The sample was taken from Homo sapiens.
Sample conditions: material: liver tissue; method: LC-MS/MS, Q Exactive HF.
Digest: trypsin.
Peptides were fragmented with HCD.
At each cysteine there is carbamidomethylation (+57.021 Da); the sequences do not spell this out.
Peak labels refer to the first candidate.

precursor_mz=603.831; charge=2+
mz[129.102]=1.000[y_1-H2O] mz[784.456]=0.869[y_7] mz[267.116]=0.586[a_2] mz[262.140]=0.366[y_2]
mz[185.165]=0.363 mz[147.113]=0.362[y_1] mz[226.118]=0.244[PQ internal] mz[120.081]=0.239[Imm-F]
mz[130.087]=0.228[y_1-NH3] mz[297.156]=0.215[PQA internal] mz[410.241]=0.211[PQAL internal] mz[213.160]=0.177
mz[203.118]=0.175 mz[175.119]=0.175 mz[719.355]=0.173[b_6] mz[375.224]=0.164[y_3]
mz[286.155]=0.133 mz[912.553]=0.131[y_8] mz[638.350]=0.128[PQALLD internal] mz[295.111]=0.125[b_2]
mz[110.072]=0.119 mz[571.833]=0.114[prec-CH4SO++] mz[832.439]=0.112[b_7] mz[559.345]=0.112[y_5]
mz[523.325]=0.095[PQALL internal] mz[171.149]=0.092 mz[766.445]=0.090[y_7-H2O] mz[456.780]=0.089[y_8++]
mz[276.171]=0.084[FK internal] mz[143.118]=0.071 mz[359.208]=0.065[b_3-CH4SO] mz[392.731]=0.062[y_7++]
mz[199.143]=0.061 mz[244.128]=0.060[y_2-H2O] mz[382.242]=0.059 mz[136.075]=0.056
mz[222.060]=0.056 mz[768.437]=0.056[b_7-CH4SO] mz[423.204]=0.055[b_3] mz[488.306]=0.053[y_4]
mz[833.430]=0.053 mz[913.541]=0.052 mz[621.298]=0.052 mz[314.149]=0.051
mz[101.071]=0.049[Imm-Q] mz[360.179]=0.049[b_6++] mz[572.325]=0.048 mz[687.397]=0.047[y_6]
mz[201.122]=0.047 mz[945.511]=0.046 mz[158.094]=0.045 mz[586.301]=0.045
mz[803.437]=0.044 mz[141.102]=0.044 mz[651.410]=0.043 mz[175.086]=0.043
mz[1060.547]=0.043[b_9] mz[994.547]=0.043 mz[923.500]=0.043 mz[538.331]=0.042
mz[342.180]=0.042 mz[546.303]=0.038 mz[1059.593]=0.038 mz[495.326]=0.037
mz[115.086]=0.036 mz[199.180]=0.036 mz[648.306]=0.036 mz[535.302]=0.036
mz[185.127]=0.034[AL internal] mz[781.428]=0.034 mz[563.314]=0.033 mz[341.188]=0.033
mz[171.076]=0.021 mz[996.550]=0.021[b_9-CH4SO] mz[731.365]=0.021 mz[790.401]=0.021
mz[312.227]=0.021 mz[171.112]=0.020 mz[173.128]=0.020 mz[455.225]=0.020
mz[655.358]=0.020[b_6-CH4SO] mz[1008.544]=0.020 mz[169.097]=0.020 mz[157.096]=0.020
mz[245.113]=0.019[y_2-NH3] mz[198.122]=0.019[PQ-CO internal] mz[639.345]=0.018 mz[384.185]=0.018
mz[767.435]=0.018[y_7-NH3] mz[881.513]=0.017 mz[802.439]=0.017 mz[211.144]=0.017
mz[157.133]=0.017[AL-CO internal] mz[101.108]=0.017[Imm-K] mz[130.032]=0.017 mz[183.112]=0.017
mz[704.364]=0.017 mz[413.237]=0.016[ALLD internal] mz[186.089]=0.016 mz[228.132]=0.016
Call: M[+15.9949]FKPQALLDK
Match confidence: confident, 99%
Next best: n/a
Chemical formula: C55H91N13O15S | Theoretical neutral mass: 1205.6478 Da | Share of listed intensity explained: 68% | Backbone bonds with an ion: 8 of 9 | From protein: Fermitin family homolog 2 (FERMT2, Q96AC1) | Neutral mass: 1205.647 Da